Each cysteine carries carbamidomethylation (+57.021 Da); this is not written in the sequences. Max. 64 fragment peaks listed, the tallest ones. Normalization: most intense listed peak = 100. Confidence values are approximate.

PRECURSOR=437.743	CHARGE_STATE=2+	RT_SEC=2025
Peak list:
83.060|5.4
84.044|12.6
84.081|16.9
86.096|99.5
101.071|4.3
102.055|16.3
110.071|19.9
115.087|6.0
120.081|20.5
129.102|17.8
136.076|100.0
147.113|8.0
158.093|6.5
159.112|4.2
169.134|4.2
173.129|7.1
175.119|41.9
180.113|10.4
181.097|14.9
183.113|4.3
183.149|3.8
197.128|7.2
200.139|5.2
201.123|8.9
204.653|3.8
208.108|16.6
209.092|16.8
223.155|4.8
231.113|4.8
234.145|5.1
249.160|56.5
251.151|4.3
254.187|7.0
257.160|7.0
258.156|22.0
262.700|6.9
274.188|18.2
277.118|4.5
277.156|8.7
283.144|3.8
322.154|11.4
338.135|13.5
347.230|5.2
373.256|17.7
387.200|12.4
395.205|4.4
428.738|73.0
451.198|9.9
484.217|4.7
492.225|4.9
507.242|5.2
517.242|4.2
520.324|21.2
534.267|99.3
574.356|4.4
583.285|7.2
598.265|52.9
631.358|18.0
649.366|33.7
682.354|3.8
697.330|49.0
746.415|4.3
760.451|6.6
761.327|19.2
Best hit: QPEFVVR (99%)
Elemental formula: C40H63N11O11; Share of listed intensity explained: 32%; Bonds covered: 6 of 6; Protein: Transmembrane protein (TGME49_206540, S8F8P1); Measured neutral mass: 873.471 Da
Annotation:
428.74 → prec-H2O^2
175.12 → y1
649.37 → y5
520.32 → y4
120.08 → Imm-F
274.19 → y2
631.36 → y5-H2O
373.26 → y3
209.09 → b2-NH3
208.11 → b2-H2O
102.06 → Imm-E
338.14 → b3-NH3
84.04 → Imm-E-H2O
583.29 → b5-H2O
257.16 → y2-NH3
158.09 → y1-NH3
484.22 → b4-H2O
746.42 → y6
101.07 → a1
682.35 → b6-H2O

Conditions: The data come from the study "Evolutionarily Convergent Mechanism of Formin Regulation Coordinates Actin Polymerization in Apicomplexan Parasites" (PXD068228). Sample origin: Toxoplasma gondii ME49. Conditions of this sample: strain: ME49; extract: in-gel tryptic digest. Peptides were generated by digestion with trypsin. The spectra were recorded on Orbitrap Eclipse.